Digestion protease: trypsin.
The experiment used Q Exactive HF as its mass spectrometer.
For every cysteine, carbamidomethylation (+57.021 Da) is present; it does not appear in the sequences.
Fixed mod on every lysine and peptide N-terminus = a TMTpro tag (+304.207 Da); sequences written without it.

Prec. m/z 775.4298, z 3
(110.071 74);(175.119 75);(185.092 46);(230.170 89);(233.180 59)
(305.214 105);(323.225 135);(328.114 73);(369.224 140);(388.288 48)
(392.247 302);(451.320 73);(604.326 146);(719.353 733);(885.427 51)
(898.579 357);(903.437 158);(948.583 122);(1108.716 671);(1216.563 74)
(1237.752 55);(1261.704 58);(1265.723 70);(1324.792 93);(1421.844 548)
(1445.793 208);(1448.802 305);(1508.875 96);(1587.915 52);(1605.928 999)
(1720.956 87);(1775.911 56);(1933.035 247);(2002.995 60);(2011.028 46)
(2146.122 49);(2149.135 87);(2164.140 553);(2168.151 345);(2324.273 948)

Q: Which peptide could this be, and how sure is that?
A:
1) SPDDPSPSEPLPKPPR	high

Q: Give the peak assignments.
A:
mz,ion
175.119,y1
185.092,internal-PS
305.214,intact tag
328.114,internal-PDD
369.224,y3
392.247,b1
604.326,b3
719.353,b4
885.427,b6-H2O
898.579,y5
903.437,b6
1108.716,y7
1216.563,b9
1237.752,y8
1324.792,y9
1421.844,y10
1508.875,y11
1587.915,y12-H2O
1605.928,y12
1720.956,y13
1933.035,y15
2324.273,p

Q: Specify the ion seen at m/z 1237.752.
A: Ion: y8. m/z: 1237.752. Corresponds to the last 8 residues (EPLPKPPR), charge 1+.

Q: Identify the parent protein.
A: Ankyrin repeat domain-containing protein 34A (Ankrd34a, Q5BJT1), residues 220 to 235.

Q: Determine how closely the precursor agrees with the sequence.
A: Against the calculated m/z of 775.4296, the error is +0.3 ppm.

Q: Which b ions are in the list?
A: b1, b3, b4, b6 and b9.